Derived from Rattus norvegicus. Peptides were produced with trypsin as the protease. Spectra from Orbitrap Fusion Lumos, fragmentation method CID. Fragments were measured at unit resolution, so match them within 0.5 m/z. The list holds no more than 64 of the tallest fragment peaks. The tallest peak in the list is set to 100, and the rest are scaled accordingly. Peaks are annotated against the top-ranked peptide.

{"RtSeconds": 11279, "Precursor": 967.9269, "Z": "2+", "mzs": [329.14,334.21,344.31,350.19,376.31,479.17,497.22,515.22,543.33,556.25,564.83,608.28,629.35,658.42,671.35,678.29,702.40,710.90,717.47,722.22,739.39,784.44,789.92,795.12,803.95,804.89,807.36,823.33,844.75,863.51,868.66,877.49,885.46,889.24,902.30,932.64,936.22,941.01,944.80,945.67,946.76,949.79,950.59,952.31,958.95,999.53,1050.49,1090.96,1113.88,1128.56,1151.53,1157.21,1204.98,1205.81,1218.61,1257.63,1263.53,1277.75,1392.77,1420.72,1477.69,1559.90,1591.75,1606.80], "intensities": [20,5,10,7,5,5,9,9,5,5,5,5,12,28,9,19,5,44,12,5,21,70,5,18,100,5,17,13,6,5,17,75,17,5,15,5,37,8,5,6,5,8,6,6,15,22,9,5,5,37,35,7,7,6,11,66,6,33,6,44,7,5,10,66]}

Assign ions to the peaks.
329.14 (y2); 344.31 (b1); 497.22 (y4-H2O); 515.22 (y4); 556.25 (b3); 671.35 (b4); 678.29 (y5); 784.44 (b5); 807.36 (y6); 885.46 (b6); 936.22 (y7); 958.95 (p-H2O 2+); 999.53 (b7); 1050.49 (y8); 1128.56 (b8); 1151.53 (y9); 1257.63 (b9); 1392.77 (a10); 1420.72 (b10); 1477.69 (b11); 1591.75 (y13); 1606.80 (b12)

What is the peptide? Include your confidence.
[+229.1629]-NPDDITNEEYGEFY, confident

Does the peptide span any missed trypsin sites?
No site was missed.

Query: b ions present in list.
b1, b3, b4, b5, b6, b7, b8, b9, b10, b11 and b12.

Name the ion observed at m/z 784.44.
The m/z 784.44 peak is b5, meaning the first 5 residues (NPDDI), charge 1+.